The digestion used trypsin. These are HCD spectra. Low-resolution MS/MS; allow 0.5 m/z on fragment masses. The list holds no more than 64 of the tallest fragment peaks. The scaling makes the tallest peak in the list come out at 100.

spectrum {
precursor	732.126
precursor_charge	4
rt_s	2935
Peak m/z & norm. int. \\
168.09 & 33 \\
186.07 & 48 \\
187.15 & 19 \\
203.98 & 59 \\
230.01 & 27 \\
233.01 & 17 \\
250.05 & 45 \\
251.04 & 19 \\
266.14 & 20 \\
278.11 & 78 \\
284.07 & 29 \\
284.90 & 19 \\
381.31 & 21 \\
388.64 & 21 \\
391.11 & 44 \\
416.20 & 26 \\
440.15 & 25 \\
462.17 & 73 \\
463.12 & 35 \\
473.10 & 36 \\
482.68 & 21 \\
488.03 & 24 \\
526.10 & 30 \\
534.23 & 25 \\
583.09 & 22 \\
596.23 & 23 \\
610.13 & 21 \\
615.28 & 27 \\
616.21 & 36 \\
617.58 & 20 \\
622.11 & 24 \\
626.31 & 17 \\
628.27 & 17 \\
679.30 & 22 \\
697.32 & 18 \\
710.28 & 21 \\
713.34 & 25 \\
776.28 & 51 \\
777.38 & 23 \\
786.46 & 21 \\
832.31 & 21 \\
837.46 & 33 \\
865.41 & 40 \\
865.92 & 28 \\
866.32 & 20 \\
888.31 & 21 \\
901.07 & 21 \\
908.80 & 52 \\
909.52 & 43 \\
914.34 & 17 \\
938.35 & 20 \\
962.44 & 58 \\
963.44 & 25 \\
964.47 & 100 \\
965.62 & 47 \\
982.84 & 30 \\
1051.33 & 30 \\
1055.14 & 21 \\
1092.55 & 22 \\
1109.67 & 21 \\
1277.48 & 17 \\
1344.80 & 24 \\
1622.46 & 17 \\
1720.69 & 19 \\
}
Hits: {"K[Carbamidomethyl]IFTNDADFSGITNDHKPAVSQVVHK": "55%", "[Carbamidomethyl]-KIFTNDADFSGITNDHKPAVSQVVHK": "30%"}
Peak assignments (first sequence): y2-H2O 266.14 | y2 284.07 | b6++ 388.64 | y9++ 482.68 | y5 610.13 | y11++ 615.28 | y6-H2O 679.30 | y6 697.32 | b6 776.28 | b6 13C 777.38 | y15++ 837.46 | y16++ 865.41 | y17++ 908.80 | y25+++ 914.34 | b8 962.44 | b8 13C 963.44 | y9 964.47 | y9 13C 965.62 | y18++ 982.84 | y10 1092.55 | b9 1109.67 | y12 1344.80